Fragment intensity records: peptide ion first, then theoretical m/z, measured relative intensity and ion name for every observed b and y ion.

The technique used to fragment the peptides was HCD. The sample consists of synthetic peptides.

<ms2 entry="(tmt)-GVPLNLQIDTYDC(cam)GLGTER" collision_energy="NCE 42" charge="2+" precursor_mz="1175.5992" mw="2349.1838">
<mz>1399.616 1286.532 1171.505 1070.457 951.582 907.394 823.524 792.367 710.440 632.336 596.397 575.315 483.313 462.231 405.209 386.260 304.162 287.192 175.119</mz>
<rel_int>1 2 8 2 3 2 4 32 13 5 7 2 5 6 2 64 3 100 22</rel_int>
<assignment>"y12+" "y11+" "y10+" "y9+" "b7+" "y8+" "b6+" "y7+" "b5+" "y6+" "b4+" "y5+" "b3+" "y4+" "y3+" "b2+" "y2+" "b1+" "y1+"</assignment>
</ms2>

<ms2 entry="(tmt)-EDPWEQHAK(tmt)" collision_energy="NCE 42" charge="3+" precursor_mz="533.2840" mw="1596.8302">
<mz>1014.473 886.414 841.473 757.372 712.430 584.372 571.292 562.806 474.240 447.313 376.276 359.213 292.690</mz>
<rel_int>6 13 3 19 4 22 26 3 100 91 48 16 21</rel_int>
<assignment>"b6+" "b5+" "y5+" "b4+" "y4+" "y3+" "b3+" "y7++" "b2+" "y2+" "y1+" "b1+" "y3++"</assignment>
</ms2>

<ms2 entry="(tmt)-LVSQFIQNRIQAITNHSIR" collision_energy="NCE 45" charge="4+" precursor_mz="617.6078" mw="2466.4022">
<mz>1159.667 1152.648 1045.624 1039.564 917.566 911.506 906.005 840.469 832.471 804.482 778.959 775.929 727.385 714.930 711.900 657.413 626.337 529.355 512.294 442.323 375.235 343.254 288.203 256.651 175.119</mz>
<rel_int>6 9 5 19 7 16 7 12 10 32 29 18 43 10 6 80 24 66 35 74 47 100 16 10 75</rel_int>
<assignment>"b8+" "y10+" "b7+" "y9+" "b6+" "y8+" "y15++" "y7+" "y14++" "b5+" "b11++" "y13++" "y6+" "b10++" "y12++" "b4+" "y5+" "b3+" "y4+" "b2+" "y3+" "b1+" "y2+" "y4++" "y1+"</assignment>
</ms2>

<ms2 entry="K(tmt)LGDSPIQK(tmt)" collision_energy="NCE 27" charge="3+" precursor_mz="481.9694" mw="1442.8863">
<mz>730.430 714.471 643.398 617.418 528.371 504.334 471.349 470.787 414.245 401.255 376.276 365.718 357.739 252.671</mz>
<rel_int>65 17 35 21 6 100 10 12 31 13 52 8 85 6</rel_int>
<assignment>"b5+" "y4+" "b4+" "y3+" "b3+" "y2+" "b2+" "b7++" "b6++" "y5++" "y1+" "b5++" "y4++" "y2++"</assignment>
</ms2>

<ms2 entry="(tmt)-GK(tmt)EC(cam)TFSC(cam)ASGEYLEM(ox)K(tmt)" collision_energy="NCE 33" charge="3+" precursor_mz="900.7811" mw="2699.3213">
<mz>1272.634 1268.671 1181.639 1114.565 1089.516 1024.995 968.453 928.501 886.921 822.400 793.889 773.492 765.438 750.373 714.854 652.354 634.839 591.323 523.311 517.789 467.265 387.250 376.276</mz>
<rel_int>16 4 4 13 10 11 42 15 100 15 42 4 19 50 51 24 27 26 16 19 7 11 30</rel_int>
<assignment>"y9+" "b7+" "b6+" "y7+" "b15++" "b14++" "b13++" "y5+" "b12++" "b11++" "b10++" "b3+" "y4+" "b9++" "b8++" "y3+" "b7++" "b6++" "y2+" "b5++" "b4++" "b3++" "y1+"</assignment>
</ms2>

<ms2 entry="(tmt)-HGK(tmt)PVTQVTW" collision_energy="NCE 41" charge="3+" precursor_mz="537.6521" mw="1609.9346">
<mz>1206.736 1078.677 878.561 781.508 653.406 603.872 594.353 539.842 489.318 439.784 424.251 391.258 367.229 306.145 212.629 205.097 184.118</mz>
<rel_int>2 2 1 8 6 86 2 58 47 7 5 100 14 23 1 37 1</rel_int>
<assignment>"b7+" "b6+" "b4+" "b3+" "b8++" "b7++" "y8++" "b6++" "b5++" "b4++" "b2+" "b3++" "b1+" "y2+" "b2++" "y1+" "b1++"</assignment>
</ms2>

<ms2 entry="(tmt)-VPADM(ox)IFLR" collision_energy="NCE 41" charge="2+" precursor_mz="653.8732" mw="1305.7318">
<mz>978.508 872.475 759.391 695.391 612.355 548.355 497.328 435.271 426.291 348.199 329.239 288.203 175.119</mz>
<rel_int>3 5 12 32 53 11 6 7 2 3 100 8 58</rel_int>
<assignment>"y8+" "b6+" "b5+" "y5+" "b4+" "y4+" "b3+" "y3+" "b2+" "y5++" "b1+" "y2+" "y1+"</assignment>
</ms2>

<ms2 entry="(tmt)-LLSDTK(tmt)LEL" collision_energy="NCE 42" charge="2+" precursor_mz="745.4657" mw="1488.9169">
<mz>1147.677 1034.593 947.561 832.534 759.445 731.486 679.918 658.397 615.397 574.342 558.855 543.370 456.338 343.254</mz>
<rel_int>15 16 6 30 13 14 12 62 11 3 26 14 43 100</rel_int>
<assignment>"y8+" "y7+" "y6+" "y5+" "b5+" "y4+" "b8++" "b4+" "b7++" "y8++" "b6++" "b3+" "b2+" "b1+"</assignment>
</ms2>

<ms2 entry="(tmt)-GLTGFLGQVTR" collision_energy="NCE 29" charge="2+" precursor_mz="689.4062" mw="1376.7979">
<mz>1203.693 1102.646 1003.577 978.537 877.489 875.519 818.497 705.413 673.399 560.315 558.345 501.323 400.276 287.192 276.167 175.119</mz>
<rel_int>66 33 71 93 57 22 59 100 34 34 23 47 73 60 21 89</rel_int>
<assignment>"b10+" "b9+" "b8+" "y9+" "y8+" "b7+" "b6+" "b5+" "y6+" "y5+" "b4+" "b3+" "b2+" "b1+" "y2+" "y1+"</assignment>
</ms2>

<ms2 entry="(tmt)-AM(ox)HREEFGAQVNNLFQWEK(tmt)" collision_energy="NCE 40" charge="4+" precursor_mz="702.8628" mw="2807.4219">
<mz>1402.673 1274.615 1079.609 999.488 966.525 921.960 865.418 819.456 808.396 803.433 751.375 703.885 701.840 691.398 637.811 614.975 602.293 585.302 577.281 573.782 539.266 505.318 501.252 500.248 468.229 448.243 425.543 401.864 376.276 371.205 301.207</mz>
<rel_int>2 4 2 2 26 6 50 37 34 14 21 4 100 82 48 4 30 1 4 6 5 87 1 7 6 3 3 4 95 2 8</rel_int>
<assignment>"b10+" "b9+" "y6+" "b6+" "y5+" "b14++" "b13++" "y4+" "b12++" "y11++" "b11++" "y9++" "b10++" "y3+" "b9++" "b14+++" "b8++" "b3+" "b13+++" "b7++" "b12+++" "y2+" "b11+++" "b6++" "b10+++" "b2+" "b9+++" "b8+++" "y1+" "b4++" "b1+"</assignment>
</ms2>